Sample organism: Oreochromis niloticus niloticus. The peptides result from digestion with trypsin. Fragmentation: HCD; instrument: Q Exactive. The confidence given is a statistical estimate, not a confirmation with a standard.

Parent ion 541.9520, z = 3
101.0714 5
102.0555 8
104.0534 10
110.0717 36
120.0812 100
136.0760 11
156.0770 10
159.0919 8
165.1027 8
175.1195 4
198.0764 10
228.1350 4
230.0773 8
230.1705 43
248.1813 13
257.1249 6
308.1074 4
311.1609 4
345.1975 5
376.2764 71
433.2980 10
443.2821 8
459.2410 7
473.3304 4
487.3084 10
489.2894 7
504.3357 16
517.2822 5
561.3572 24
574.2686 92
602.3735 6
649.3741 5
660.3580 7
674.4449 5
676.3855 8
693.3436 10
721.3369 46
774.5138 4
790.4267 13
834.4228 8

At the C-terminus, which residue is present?
The residue is lysine (K).

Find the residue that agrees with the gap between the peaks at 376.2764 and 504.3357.
Gap 128.0593: glutamine (Q), residue mass 128.0586.

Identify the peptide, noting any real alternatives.
(tmt)-DNDFINDGQK(tmt) - 99%

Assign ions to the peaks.
  376.2764 y1
  504.3357 y2
  561.3572 y3
  676.3855 y4
  790.4267 y5
  345.1975 b1
  459.2410 b2
  574.2686 b3
  721.3369 b4
  834.4228 b5
  487.3084 y2-NH3
  517.2822 y7-NH3++
  693.3436 a4
  228.1350 int IN
  230.0773 int ND
  101.0714 Q immonium
  120.0812 F immonium
  230.1705 intact tag

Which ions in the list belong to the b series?
b1, b2, b3, b4 and b5.

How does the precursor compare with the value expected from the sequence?
Calc. m/z 541.9508, error +2.2 ppm.

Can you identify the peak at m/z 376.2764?
Assignment for m/z 376.2764: y1, i.e. the last residue (K), charge 1+.